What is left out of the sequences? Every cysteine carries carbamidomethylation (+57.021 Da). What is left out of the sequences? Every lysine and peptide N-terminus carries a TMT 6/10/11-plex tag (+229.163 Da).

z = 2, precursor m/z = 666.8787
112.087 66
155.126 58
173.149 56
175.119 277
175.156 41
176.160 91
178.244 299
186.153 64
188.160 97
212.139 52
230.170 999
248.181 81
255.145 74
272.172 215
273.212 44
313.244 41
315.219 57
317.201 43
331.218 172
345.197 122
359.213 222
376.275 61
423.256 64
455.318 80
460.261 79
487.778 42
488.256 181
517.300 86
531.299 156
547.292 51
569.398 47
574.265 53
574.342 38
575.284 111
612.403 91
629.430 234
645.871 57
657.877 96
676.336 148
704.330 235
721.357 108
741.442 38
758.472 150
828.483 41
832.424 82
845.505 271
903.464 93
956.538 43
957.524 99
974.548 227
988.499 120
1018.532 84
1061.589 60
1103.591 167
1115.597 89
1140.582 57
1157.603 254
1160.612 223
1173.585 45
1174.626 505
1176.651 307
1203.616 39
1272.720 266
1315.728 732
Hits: {"EESEKPR": "99%"}
Chemical formula: C51[13C]8H99N13[15N]2O19 | Mass error: -1.7 ppm | Bonds covered: 6 of 6 | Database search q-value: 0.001 | Protein: Chromobox protein homolog 1 (CBX1, P83916) | Location: 105-111 | Species: Homo sapiens | Neutral mass: 1331.743 Da
Explained peaks: {"230.170": "tag ion", "175.119": "y1", "845.505": "y5", "704.330": "b4", "629.430": "y3", "974.548": "y6", "359.213": "b1", "272.172": "y2", "488.256": "b2", "331.218": "a1", "531.299": "b5(2+)", "758.472": "y4", "676.336": "a4", "575.284": "b3", "957.524": "y6-NH3", "657.877": "prec-H2O(2+)", "612.403": "y3-NH3", "460.261": "a2", "255.145": "y2-NH3", "112.087": "immonium R-NH3", "423.256": "y5(2+)", "1061.589": "b5", "547.292": "a3", "956.538": "y6-H2O", "487.778": "y6(2+)", "828.483": "y5-NH3", "741.442": "y4-NH3", "574.342": "internal-SEK"}

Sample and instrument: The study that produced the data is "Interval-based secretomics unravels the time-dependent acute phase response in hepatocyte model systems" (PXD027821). Organism(s): Homo sapiens. The sample: material: secretome (cell culture supernatant). Proteolysis was carried out with trypsin. Instrument of acquisition: Q Exactive.